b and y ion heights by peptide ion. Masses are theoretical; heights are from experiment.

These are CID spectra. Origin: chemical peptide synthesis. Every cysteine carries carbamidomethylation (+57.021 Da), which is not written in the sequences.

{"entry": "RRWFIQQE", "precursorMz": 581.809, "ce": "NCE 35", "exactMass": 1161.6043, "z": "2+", "ms2": [[276.119, 600, "y2"], [313.210, 900, "b2"], [323.682, 400, "b4^2"], [380.224, 500, "b5^2"], [404.178, 300, "y3"], [444.254, 3501, "b6^2"], [499.289, 2100, "b3"], [503.759, 200, "y7^2"], [508.283, 5898, "b7^2"], [517.262, 10000, "y4"], [646.357, 400, "b4"], [664.330, 200, "y5"], [759.441, 600, "b5"], [850.409, 500, "y6"], [887.500, 700, "b6"], [1006.510, 500, "y7"]]}

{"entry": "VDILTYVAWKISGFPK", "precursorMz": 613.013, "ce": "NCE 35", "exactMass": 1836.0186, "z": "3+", "ms2": [[215.103, 700, "b2"], [328.187, 1000, "b3"], [441.271, 500, "b4"], [448.255, 100, "y4"], [481.777, 300, "y8^2"], [517.295, 400, "y9^2"], [535.287, 1400, "y5"], [542.318, 600, "b5"], [566.829, 400, "y10^2"], [595.334, 400, "b10^2"], [648.372, 2000, "y6"], [695.392, 200, "b12^2"], [698.885, 7202, "y12^2"], [705.382, 200, "b6"], [755.427, 7500, "y13^2"], [804.450, 300, "b7"], [811.969, 10000, "y14^2"], [869.482, 2600, "y15^2"], [875.487, 100, "b8"], [1061.567, 100, "b9"]]}

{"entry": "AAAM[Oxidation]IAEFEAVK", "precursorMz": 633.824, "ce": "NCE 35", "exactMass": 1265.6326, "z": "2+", "ms2": [[214.119, 300, "b3"], [246.181, 300, "y2"], [317.218, 700, "y3"], [361.154, 1400, "b4"], [361.690, 200, "y6^2"], [397.208, 100, "y7^2"], [446.261, 2300, "y4"], [453.750, 100, "y8^2"], [474.238, 2900, "b5"], [527.268, 1801, "y9^2"], [545.275, 1600, "b6"], [562.786, 6699, "y10^2"], [593.329, 2600, "y5"], [598.305, 1000, "y11^2"], [674.318, 1200, "b7"], [722.372, 3799, "y6"], [793.409, 10000, "y7"], [821.386, 1899, "b8"], [906.493, 4700, "y8"], [950.429, 800, "b9"], [1021.466, 800, "b10"], [1053.529, 1100, "y9"], [1120.534, 2200, "b11"], [1124.566, 700, "y10"]]}

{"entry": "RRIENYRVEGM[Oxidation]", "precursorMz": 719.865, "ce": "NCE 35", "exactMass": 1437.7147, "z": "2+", "ms2": [[426.294, 357, "b3"], [442.700, 357, "y7^2"], [507.221, 714, "y8^2"], [544.310, 714, "b8^2"], [555.336, 1786, "b4"], [607.287, 1428, "y5"], [608.831, 10000, "b9^2"], [637.342, 5356, "b10^2"], [641.814, 3215, "y10^2"], [669.379, 1071, "b5"], [770.350, 357, "y6"], [884.393, 714, "y7"], [1126.520, 1071, "y9"], [1273.676, 714, "b10"]]}

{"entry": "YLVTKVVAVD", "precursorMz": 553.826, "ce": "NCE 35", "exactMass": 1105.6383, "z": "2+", "ms2": [[233.113, 900, "y2"], [277.155, 4099, "b2"], [304.150, 1200, "y3"], [376.223, 1500, "b3"], [403.219, 500, "y4"], [415.753, 300, "y8^2"], [437.773, 3401, "b8^2"], [477.271, 600, "b4"], [487.308, 7002, "b9^2"], [502.287, 400, "y5"], [605.366, 700, "b5"], [630.382, 800, "y6"], [704.434, 1000, "b6"], [731.430, 4299, "y7"], [803.503, 4399, "b7"], [830.498, 10000, "y8"], [874.540, 6299, "b8"], [943.582, 200, "y9"], [973.608, 1200, "b9"]]}

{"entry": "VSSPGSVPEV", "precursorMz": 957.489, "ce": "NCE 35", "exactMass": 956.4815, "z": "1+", "ms2": [[344.182, 1000, "y3"], [428.214, 400, "b5"], [443.250, 400, "y4"], [515.246, 500, "b6"], [614.314, 10000, "b7"], [684.356, 5898, "y7"], [771.388, 1500, "y8"], [840.410, 800, "b9"]]}